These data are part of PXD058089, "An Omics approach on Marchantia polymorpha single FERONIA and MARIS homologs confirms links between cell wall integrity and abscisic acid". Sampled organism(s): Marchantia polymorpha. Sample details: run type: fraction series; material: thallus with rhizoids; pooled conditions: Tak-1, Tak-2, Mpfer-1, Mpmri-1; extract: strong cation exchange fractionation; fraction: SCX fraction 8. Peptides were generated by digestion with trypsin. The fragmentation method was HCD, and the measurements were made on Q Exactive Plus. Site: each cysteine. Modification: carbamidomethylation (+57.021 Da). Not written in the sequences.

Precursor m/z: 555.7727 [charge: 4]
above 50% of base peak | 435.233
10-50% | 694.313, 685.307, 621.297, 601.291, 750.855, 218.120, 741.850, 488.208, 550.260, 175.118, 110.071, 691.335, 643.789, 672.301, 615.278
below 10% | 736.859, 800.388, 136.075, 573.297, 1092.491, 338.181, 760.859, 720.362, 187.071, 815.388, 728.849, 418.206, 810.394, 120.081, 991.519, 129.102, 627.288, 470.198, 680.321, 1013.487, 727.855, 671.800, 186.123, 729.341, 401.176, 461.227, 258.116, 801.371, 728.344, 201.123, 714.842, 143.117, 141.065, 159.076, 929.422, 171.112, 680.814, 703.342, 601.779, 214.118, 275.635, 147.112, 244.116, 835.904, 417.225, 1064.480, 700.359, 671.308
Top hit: RDESIVDNYHGTLVADPYR (confident)
Modifications: none | Formula: C96H146N28O33 | Calculated mass: 2219.0607 Da | Explained intensity: 81% | Bond coverage: 16 of 18 | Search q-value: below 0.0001 | Precursor neutral mass: 2219.062 Da | Order not fixed by the main ion series: R1-E3
Interpreted peaks: 110.071: H immonium; 136.075: Y immonium; 141.065: int. GT-H2O; 143.117: int. VA-CO; 159.076: int. GT; 171.112: int. VA; 175.118: y1; 187.071: int. AD; 201.123: int. SI; 218.120: y3^2+; 275.635: y4^2+; 338.181: y2; 401.176: b3; 417.225: y7^2+; 418.206: y3-NH3; 435.233: y3; 470.198: b4-H2O; 488.208: b4; 550.260: y4; 573.297: a5; 601.291: b5; 615.278: b10^2+; 621.297: y5; 643.789: b11^2+; 685.307: b12-H2O^2+; 694.313: b12^2+; 700.359: b6; 703.342: y12^2+; 720.362: y6; 741.850: b13-H2O^2+; 750.855: b13^2+; 760.859: y13^2+; 800.388: b14^2+; 810.394: y14^2+; 815.388: b7; 835.904: b15^2+; 929.422: b8; 991.519: y9; 1092.491: b9